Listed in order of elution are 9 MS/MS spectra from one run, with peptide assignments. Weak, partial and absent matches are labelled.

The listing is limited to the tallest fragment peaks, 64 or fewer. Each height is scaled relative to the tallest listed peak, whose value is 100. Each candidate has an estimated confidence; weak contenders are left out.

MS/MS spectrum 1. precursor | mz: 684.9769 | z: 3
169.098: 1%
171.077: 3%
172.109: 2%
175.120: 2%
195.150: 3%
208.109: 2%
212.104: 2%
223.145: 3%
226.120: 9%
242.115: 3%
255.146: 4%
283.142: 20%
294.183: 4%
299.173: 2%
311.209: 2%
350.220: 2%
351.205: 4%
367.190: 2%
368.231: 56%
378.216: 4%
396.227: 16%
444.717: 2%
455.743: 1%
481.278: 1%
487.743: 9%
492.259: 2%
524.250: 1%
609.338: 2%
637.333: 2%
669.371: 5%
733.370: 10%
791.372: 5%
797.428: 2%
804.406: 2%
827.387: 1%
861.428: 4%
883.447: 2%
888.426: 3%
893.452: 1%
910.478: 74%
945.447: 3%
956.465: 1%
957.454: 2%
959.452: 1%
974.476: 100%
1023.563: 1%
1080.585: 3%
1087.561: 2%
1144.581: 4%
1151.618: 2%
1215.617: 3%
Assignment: GPP[+15.9949]GAP[+15.9949]GEMGPQGPP[+15.9949]GEP[+15.9949]GFR 10%; else GP[+15.9949]PGAP[+15.9949]GEMGPQGPP[+15.9949]GEP[+15.9949]GFR 5%; else GP[+15.9949]P[+15.9949]GAPGEMGPQGPP[+15.9949]GEP[+15.9949]GFR 5%; else other 80%
The fragments leave the site open.
Peaks accounted for, assuming the first: {"y1": 175.120, "y8^2+": 444.717, "y4": 492.259, "y7": 791.372, "y8": 888.426, "y9": 945.447}

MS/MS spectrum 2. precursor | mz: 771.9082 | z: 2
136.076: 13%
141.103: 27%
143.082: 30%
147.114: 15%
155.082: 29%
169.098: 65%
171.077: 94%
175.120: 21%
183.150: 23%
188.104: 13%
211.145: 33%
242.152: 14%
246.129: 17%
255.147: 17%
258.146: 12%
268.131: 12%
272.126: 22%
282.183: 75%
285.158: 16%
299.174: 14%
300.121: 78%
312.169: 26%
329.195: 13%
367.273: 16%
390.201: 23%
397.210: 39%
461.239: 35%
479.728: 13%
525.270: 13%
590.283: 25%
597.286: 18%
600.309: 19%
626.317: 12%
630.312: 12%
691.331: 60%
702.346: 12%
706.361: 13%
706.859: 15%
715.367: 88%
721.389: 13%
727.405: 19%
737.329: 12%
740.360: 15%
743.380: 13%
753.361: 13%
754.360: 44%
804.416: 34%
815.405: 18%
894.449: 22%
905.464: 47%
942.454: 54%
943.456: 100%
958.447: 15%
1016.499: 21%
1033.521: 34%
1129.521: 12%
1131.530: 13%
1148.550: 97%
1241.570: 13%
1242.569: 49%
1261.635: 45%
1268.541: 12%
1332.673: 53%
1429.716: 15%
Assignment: IPAIN[+0.9840]QTITEANEK 98%
Molecular formula: C66H111N17O25
Mass error: +5.3 ppm
Matched intensity: 50%
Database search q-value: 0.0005
Peaks accounted for: {"internal PA-28": 141.103, "y1": 147.114, "internal PA": 169.098, "a2": 183.150, "b2": 211.145, "y2-18": 258.146, "b3": 282.183, "y3": 390.201, "internal PAIN[+0.9840]": 397.210, "y4": 461.239, "internal PAIN[+0.9840]Q": 525.270, "y5": 590.283, "internal PAIN[+0.9840]QT": 626.317, "y6": 691.331, "y13-18^2+": 706.361, "y13-17^2+": 706.859, "y13^2+": 715.367, "b7-18": 721.389, "y7": 804.416, "y8": 905.464, "y9-17": 1016.499, "y9": 1033.521, "y10-17": 1131.530, "y10": 1148.550, "y11": 1261.635, "y12": 1332.673, "y13": 1429.716}

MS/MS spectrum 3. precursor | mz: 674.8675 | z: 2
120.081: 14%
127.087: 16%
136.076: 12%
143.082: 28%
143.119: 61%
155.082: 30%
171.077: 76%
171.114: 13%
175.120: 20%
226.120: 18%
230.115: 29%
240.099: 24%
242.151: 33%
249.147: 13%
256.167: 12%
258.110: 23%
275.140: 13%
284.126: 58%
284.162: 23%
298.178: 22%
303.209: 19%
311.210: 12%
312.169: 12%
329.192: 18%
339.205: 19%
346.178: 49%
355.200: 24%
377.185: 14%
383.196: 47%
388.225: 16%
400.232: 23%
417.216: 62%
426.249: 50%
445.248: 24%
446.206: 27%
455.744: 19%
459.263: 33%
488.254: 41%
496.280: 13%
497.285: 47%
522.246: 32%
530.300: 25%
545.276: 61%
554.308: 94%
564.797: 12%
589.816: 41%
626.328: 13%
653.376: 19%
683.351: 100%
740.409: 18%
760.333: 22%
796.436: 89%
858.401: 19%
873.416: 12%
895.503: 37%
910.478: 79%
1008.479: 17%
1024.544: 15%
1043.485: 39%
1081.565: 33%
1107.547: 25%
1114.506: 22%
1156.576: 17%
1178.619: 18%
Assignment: GLPGEVLGAQ[+0.9840]PGPR 70%; else other 30%
Peaks accounted for: {"a2": 143.119, "b2": 171.114, "y1": 175.120, "internal LGA": 242.151, "internal GAQ[+0.9840]": 258.110, "internal PGE": 284.126, "y3-17": 312.169, "y3": 329.192, "internal PGEV": 383.196, "y4": 426.249, "internal PGEVL": 496.280, "y12^2+": 589.816, "y6": 626.328, "y7": 683.351, "y8": 796.436, "y9": 895.503, "y10": 1024.544, "y11": 1081.565, "y12": 1178.619}

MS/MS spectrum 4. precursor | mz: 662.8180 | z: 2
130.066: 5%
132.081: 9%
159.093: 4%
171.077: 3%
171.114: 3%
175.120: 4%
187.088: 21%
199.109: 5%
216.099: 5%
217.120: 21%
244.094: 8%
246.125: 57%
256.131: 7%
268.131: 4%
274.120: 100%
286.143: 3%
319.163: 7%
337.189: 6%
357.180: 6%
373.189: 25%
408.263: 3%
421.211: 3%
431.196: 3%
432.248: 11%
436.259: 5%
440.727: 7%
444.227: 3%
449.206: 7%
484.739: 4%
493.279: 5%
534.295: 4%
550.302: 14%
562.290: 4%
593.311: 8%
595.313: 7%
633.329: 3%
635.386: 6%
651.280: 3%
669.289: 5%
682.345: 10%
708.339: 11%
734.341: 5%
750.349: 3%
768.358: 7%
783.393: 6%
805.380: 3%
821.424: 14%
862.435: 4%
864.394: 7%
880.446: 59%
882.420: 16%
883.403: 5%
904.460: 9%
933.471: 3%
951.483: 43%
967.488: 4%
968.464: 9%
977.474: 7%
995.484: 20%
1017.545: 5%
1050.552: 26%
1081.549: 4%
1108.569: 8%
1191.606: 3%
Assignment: NELM[+15.9949]LN[+0.9840]SSLMR 80%; else other 20%
Peaks accounted for: {"y1": 175.120, "a2": 216.099, "b2": 244.094, "b3": 357.180, "y8^2+": 484.739, "y5": 593.311, "y6": 708.339, "y7": 821.424, "y8-64": 904.460, "y8": 968.464, "y9-64": 1017.545, "y9": 1081.549}

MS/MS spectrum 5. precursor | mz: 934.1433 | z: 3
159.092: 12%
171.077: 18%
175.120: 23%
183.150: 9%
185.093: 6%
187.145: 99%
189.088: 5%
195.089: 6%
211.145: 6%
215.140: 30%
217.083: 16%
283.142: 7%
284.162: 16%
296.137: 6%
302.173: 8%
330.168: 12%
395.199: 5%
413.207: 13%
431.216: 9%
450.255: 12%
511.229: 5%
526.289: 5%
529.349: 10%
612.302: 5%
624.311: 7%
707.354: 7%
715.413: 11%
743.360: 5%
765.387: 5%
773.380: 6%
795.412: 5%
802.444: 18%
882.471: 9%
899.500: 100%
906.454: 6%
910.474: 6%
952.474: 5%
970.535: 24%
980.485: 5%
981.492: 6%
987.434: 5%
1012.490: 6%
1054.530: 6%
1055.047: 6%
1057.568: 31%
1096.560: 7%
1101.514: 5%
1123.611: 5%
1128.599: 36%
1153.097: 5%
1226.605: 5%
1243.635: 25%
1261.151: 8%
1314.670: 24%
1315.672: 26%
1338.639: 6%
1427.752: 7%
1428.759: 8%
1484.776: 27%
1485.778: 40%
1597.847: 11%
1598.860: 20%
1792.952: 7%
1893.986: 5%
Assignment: TLSELM[+15.9949]SQTGHLGLAN[+0.9840]ASAPSGEQLLR via the M+2 peak 90%
Molecular formula: C117H196N34O43S
Matched intensity: 78%
Peaks accounted for: {"y1": 175.120, "internal PS": 185.093, "a2": 187.145, "internal SE-28": 189.088, "internal GH": 195.089, "b2": 215.140, "internal SE": 217.083, "b3-18": 284.162, "internal TGH": 296.137, "b3": 302.173, "internal LSE": 330.168, "b4-18": 413.207, "b4": 431.216, "y8^2+": 450.255, "b5-18": 526.289, "y4": 529.349, "internal PSGEQL": 612.302, "y6": 715.413, "y7": 802.444, "y8-17": 882.471, "y8": 899.500, "y9": 970.535, "y10": 1057.568, "y11": 1128.599, "y12-17": 1226.605, "y12": 1243.635, "y13": 1314.670, "y13 iso1": 1315.672, "y14": 1427.752, "y14 iso1": 1428.759, "y15": 1484.776, "y15 iso1": 1485.778, "y16": 1597.847, "y16 iso1": 1598.860}

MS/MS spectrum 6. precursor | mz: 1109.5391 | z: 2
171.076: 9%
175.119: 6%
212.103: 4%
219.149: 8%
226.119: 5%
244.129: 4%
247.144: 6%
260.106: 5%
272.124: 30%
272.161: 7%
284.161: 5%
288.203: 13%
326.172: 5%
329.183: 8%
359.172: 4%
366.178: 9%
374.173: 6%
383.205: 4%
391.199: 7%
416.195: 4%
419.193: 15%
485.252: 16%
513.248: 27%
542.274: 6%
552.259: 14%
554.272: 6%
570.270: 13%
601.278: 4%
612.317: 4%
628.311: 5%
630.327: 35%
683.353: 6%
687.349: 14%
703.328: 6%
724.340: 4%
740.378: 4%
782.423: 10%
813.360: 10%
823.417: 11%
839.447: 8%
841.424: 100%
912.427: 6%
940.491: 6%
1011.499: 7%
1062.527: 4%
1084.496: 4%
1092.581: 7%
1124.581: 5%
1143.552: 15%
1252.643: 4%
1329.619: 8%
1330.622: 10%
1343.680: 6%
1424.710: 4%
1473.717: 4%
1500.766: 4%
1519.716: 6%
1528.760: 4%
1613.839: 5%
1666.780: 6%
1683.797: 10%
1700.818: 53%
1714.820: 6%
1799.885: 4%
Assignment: GDVFVPMESRPDVVLQGNQM 90%
Molecular formula: C95H152N26O31S2
Mass error: +3.5 ppm
Matched intensity: 24%
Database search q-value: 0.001
Cleavage: one end was not made by the enzyme
Peaks accounted for: {"a3": 244.129, "y2-18": 260.106, "b3": 272.124, "a4": 391.199, "b4": 419.193, "internal PMESR": 601.278, "b12": 1330.622, "y12": 1343.680, "a14": 1500.766, "b14": 1528.760, "y15-17": 1683.797, "y15": 1700.818, "y16": 1799.885}

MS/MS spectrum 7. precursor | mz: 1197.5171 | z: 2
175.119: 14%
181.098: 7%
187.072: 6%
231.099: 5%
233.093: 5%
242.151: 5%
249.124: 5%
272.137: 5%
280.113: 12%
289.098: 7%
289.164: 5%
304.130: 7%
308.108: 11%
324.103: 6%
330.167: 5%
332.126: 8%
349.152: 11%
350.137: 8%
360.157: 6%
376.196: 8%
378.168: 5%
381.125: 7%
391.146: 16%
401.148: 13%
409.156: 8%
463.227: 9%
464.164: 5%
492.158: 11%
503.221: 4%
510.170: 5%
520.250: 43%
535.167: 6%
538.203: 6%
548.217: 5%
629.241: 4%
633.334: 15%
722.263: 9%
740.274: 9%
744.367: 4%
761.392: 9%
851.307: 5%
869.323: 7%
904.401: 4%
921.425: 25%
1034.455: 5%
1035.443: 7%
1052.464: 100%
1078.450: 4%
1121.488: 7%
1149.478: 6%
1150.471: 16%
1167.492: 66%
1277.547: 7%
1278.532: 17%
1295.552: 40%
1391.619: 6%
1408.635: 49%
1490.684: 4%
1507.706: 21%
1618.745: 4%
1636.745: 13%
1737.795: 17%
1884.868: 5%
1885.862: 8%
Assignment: EGYC[+57.0215]FTEVLQN[+0.9840]MC[+57.0215]QIGSSNR 99%
Molecular formula: C98H152N28O36S3
Mass error: +4.6 ppm
Matched intensity: 89%
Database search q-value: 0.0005
Peaks accounted for: {"y1": 175.119, "b2": 187.072, "internal TE": 231.099, "internal LQ": 242.151, "internal FT": 249.124, "y2-17": 272.137, "internal C[+57.0215]F-28": 280.113, "internal C[+57.0215]Q": 289.098, "y2": 289.164, "internal C[+57.0215]F": 308.108, "internal YC[+57.0215]": 324.103, "internal TEV": 330.167, "b3-18": 332.126, "b3": 350.137, "internal FTE-18": 360.157, "y3": 376.196, "internal FTE": 378.168, "internal GYC[+57.0215]": 381.125, "internal C[+57.0215]FT-18": 391.146, "internal C[+57.0215]FT": 409.156, "y4": 463.227, "b4-18": 492.158, "y5-17": 503.221, "b4": 510.170, "y5": 520.250, "internal QN[+0.9840]MC[+57.0215]": 535.167, "internal C[+57.0215]FTE": 538.203, "y6": 633.334, "b6-18": 740.274, "y7-17": 744.367, "y7": 761.392, "b7-18": 869.323, "y8-17": 904.401, "y8": 921.425, "y9-18": 1034.455, "y9-17": 1035.443, "y9": 1052.464, "y10-18": 1149.478, "y10-17": 1150.471, "y10": 1167.492, "y11-18": 1277.547, "y11-17": 1278.532, "y11": 1295.552, "y12-17": 1391.619, "y12": 1408.635, "y13-17": 1490.684, "y13": 1507.706, "y14-18": 1618.745, "y14": 1636.745, "y15": 1737.795, "y16": 1884.868, "y16 iso1": 1885.862}

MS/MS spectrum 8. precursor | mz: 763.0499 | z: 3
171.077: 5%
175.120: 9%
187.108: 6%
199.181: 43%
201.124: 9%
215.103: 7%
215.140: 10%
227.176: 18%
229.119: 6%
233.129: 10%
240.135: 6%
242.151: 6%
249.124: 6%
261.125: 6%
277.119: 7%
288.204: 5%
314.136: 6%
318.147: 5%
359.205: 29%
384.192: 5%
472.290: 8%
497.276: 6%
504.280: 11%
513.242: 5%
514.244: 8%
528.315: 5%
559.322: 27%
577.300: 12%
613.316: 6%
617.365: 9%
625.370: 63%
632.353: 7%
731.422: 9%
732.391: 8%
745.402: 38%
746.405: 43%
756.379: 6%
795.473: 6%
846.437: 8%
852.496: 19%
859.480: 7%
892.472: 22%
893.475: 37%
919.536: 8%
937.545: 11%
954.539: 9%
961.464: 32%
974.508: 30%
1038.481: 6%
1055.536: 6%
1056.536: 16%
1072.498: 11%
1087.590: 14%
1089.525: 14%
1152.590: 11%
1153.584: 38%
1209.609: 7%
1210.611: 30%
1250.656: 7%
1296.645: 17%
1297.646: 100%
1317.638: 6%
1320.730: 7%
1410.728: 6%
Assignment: EISPDTTLLDLQN[+0.9840]NDISELR 85%; else other 15%
Molecular formula: C96H159N25O39
Mass error: +2.3 ppm
Matched intensity: 13%
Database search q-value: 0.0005
Peaks accounted for: {"y1": 175.120, "a2": 215.140, "y2": 288.204, "y4": 504.280, "y5": 617.365, "y6": 732.391, "y7": 846.437, "y8": 961.464, "y9-17": 1072.498, "y9": 1089.525, "y11": 1317.638}

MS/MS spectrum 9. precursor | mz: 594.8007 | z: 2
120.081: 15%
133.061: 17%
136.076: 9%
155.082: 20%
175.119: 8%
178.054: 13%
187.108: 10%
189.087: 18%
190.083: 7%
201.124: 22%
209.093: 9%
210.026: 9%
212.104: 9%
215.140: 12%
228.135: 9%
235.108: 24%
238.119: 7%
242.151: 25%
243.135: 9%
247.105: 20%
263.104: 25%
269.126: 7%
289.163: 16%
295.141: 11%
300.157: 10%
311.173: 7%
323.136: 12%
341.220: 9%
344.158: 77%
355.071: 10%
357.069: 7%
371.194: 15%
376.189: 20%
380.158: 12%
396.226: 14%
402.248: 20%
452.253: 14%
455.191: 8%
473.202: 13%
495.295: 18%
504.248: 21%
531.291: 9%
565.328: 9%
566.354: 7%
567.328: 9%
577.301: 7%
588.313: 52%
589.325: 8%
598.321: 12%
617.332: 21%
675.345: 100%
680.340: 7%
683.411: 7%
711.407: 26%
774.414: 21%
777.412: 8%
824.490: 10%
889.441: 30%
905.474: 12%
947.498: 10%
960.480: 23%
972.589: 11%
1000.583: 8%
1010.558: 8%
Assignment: DFLQLVEPGGGG 99%
Molecular formula: C53H81N13O18
Mass error: +3.9 ppm
Matched intensity: 28%
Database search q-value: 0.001
Cleavage: one end was not made by the enzyme
Peaks accounted for: {"F immonium": 120.081, "y2": 133.061, "y3": 190.083, "internal PGG": 212.104, "a2": 235.108, "y4": 247.105, "b2": 263.104, "internal PGGG": 269.126, "internal QLV": 341.220, "y5": 344.158, "b3": 376.189, "y6-18": 455.191, "y6": 473.202, "b4": 504.248, "b5": 617.332}

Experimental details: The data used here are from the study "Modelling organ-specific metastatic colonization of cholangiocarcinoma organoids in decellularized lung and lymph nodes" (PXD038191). The sample originates from Homo sapiens. Decellularized human lung and lymph node extracellular matrix scaffolds were profiled by proteomics to define tissue-specific ECM composition. The scaffolds serve as a model of metastatic colonization by cholangiocarcinoma organoids. This deposit covers the decellularized tissue samples, label-free. Decellularized scaffolds homogenized, reduced, alkylated, PNGase F and trypsin digested, C18 stage-tip desalted; nanoLC 90 min gradient, Orbitrap Fusion Lumos, HCD data-dependent acquisition, label-free. Conditions of this sample: material: decellularized lung tissue. For digestion, trypsin was used. Data were collected with HCD fragmentation on Orbitrap Fusion Lumos.